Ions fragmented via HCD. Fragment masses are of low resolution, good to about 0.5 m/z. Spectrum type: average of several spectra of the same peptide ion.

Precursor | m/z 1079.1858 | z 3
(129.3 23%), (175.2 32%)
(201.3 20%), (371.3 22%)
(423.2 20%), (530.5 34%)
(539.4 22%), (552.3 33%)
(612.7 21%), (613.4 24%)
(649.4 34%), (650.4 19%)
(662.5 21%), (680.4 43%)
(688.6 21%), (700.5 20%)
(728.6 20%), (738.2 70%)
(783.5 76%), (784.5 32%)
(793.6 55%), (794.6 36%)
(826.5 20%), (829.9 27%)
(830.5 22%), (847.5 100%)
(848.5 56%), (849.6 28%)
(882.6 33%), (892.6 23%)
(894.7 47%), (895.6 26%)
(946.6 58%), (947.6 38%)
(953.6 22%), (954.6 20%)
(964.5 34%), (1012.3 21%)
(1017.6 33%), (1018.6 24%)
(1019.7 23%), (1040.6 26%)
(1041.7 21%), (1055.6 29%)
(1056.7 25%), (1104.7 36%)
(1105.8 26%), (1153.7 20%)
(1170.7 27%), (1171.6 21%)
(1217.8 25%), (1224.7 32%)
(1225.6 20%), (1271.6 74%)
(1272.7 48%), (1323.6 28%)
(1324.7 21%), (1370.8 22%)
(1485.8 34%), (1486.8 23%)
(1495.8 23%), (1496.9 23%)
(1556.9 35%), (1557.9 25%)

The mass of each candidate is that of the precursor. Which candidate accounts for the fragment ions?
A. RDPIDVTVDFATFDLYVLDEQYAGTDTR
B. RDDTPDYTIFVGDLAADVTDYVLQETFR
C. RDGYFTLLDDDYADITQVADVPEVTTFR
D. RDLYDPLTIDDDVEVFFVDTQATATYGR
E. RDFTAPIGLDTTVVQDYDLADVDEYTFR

Best fit: B

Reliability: 99%
What each peak is: y(1) at 175.2, y(3) at 423.2, b(9)²⁺ at 539.4, y(4) at 552.3, b(10)²⁺ at 612.7, b(11)²⁺ or y(5)-H2O at 662.5, y(5) at 680.4, b(6) at 700.5, y(6) at 793.6, y(6) iso1 at 794.6, y(7) at 892.6, b(8) at 964.5, y(8) at 1055.6, y(9)-NH3 at 1153.7, y(9) at 1170.7, y(9) iso1 at 1171.6, b(10) at 1224.7, b(10) iso1 at 1225.6, y(10) at 1271.6, y(10) iso1 at 1272.7, b(11) at 1323.6, b(11) iso1 at 1324.7, y(11) at 1370.8, y(12) at 1485.8, y(12) iso1 at 1486.8, b(13) at 1495.8, b(13) iso1 at 1496.9, y(13) at 1556.9, y(13) iso1 at 1557.9